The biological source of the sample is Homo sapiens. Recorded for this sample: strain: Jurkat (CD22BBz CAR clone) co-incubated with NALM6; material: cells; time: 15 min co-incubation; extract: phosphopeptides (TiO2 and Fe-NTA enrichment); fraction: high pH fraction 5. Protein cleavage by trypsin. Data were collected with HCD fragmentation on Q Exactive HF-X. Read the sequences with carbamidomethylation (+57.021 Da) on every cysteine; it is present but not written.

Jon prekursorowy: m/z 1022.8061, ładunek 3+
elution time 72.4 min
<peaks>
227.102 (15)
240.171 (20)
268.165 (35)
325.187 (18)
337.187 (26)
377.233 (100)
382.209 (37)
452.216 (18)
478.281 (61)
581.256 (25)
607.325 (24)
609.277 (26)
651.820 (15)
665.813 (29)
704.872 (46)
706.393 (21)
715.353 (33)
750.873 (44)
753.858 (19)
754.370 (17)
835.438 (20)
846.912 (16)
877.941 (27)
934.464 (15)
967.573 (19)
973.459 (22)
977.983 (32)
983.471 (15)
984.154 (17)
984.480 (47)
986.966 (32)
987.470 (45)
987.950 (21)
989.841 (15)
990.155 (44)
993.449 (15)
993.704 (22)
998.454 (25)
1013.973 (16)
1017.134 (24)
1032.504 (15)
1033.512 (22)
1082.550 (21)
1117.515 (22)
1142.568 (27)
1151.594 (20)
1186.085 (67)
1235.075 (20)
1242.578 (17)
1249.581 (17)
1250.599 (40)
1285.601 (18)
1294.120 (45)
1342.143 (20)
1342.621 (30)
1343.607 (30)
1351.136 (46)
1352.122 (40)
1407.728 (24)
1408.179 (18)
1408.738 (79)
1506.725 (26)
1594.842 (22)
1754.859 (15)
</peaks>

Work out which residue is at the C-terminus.
Lysine (K)

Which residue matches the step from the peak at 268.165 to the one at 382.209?
Measured gap 114.044 versus residue mass 114.043: a match to asparagine (N).

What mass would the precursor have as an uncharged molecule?
Multiplying (m/z − 1.00728) by 3 gives a neutral mass of 3065.396 Da.

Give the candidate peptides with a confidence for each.
GPLNSESSNQSLCSVGSLS[+79.9663]DK[+4.0251]EVETPEK[+4.0251]
Estimated probability: 95%

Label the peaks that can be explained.
* 377.23 = y3
* 478.28 = y4
* 607.33 = y5
* 706.39 = y6
* 835.44 = y7
* 1249.58 = y10
* 1506.73 = y13
* 753.86 = y13++
* 846.91 = y15++
* 983.47 = y17++
* 1235.08 = y22++
* 268.17 = b3
* 382.21 = b4
* 1151.59 = y10-H3PO4
* 1408.74 = y13-H3PO4
* 704.87 = y13-H3PO4++
* 1594.84 = y15-H3PO4
* 1754.86 = y16-H3PO4
* 877.94 = y16-H3PO4++
* 1142.57 = y21-H3PO4++
* 1186.09 = y22-H3PO4++
* 1250.60 = y23-H3PO4++
* 1294.12 = y24-H3PO4++
* 1351.14 = y25-H3PO4++
* 452.22 = b5-NH3
* 581.26 = b6-NH3
* 240.17 = a3
* 990.16 = prec-H3PO4+++
* 1017.13 = prec-NH3+++
* 227.10 = int(PE)
* 325.19 = int(PLN)